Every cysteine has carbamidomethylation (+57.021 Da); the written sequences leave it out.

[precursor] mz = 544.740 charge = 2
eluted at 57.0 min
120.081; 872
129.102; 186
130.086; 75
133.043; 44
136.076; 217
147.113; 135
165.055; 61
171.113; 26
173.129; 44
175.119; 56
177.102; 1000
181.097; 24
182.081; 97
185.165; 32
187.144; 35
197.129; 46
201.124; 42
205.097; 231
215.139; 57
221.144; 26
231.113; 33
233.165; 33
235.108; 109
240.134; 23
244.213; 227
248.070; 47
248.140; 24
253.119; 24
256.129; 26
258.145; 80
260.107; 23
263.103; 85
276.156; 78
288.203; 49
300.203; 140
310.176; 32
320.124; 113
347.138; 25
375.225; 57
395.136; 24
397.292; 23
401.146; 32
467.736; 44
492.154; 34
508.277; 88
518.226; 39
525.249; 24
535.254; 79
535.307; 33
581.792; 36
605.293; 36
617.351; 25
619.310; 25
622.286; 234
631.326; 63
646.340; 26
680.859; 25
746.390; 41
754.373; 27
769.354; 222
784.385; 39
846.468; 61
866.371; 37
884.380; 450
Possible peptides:
1. GFDFSCVEK: 0.99
PTMs: only the fixed ones
Elemental formula: C48H69N11O16S
Theoretical neutral mass: 1087.4644 Da
Bond coverage: 7 of 8
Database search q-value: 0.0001
From protein: non-specific serine/threonine protein kinase (EHI_068600, B1N2K6)
Position in protein: 379-387
Order taken from the database: G1-F2
Fragment matches: 177.10 [a2], 120.08 [immonium F], 884.38 [y7], 622.29 [y5], 205.10 [b2], 769.35 [y6], 129.10 [y1-H2O], 147.11 [y1], 320.12 [b3], 235.11 [internal FS], 263.10 [internal FD], 258.15 [y2-H2O], 535.25 [y4], 276.16 [y2], 130.09 [y1-NH3], 375.23 [y3], 248.07 [internal SC], 133.04 [immonium C(cam)], 518.23 [y4-NH3], 866.37 [y7-H2O], 347.14 [internal SCV], 395.14 [internal FSC], 260.11 [internal CV]

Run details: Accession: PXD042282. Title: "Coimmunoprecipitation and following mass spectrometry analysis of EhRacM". The sample was sourced from Entamoeba histolytica HM-1:IMSS. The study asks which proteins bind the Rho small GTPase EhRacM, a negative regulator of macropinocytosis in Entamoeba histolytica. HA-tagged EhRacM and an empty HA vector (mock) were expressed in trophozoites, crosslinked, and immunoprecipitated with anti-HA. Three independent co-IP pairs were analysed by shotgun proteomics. Digestion protease: trypsin. The measurements were made on Orbitrap Fusion Lumos.